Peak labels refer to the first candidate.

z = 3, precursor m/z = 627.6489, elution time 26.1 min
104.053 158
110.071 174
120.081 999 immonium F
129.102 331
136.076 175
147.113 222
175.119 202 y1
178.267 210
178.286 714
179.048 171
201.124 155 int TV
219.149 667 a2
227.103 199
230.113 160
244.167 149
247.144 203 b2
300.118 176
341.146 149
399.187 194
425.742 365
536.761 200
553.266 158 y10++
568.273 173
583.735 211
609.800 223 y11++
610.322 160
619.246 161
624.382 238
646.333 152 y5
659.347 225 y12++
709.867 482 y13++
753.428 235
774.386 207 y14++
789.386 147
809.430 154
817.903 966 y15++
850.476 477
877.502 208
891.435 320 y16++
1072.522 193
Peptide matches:
1) VFSETVITSVGDEEGRR, probability 0.99
Modified residues: none
Chemical formula: C79H129N23O30
Monoisotopic mass: 1879.9276 Da
Share of listed intensity explained: 45%
Source protein: Dickkopf-related protein 3 (DKK3, Q9UBP4)
Position in protein: 127-143
Taxon: Homo sapiens
Measured neutral mass: 1879.925 Da
Residues the ladder does not order: T8-D12, E13-R16

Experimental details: The analysed material came from Homo sapiens. The enzyme used for digestion was trypsin. Mass spectrometer: Thermo Orbitrap Fusion Lumos Tribrid. Fragmentation method: HCD.